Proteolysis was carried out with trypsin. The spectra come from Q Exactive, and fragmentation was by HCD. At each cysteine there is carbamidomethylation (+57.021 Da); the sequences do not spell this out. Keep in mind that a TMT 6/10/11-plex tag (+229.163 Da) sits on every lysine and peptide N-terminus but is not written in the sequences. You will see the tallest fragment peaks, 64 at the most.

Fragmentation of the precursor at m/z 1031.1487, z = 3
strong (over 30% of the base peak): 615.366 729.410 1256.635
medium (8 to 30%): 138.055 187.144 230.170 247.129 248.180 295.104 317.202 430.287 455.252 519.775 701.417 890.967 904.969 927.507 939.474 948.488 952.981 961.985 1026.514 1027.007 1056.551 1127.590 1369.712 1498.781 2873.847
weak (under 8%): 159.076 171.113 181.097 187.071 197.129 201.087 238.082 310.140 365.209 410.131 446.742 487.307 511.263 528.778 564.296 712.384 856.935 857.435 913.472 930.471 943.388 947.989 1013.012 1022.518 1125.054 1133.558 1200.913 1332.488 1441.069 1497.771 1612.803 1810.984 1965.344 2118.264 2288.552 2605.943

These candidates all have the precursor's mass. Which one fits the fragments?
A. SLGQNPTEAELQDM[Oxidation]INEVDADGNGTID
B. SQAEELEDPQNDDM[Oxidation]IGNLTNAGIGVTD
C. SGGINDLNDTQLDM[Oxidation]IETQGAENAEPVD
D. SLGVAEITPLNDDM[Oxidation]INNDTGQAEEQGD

(A)

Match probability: 99%
Fragment matches: 159.076: internal-GT, 171.113: internal-LG, 187.071: internal-DA, 201.087: internal-EA, 230.170: whole tag, 247.129: y2, 317.202: b1, 430.287: b2, 487.307: b3, 615.366: b4, 701.417: a5, 712.384: b5-NH3, 729.410: b5, 927.507: b7, 1056.551: b8, 1127.590: b9, 1256.635: b10, 1369.712: b11, 1497.771: b12, 1612.803: b13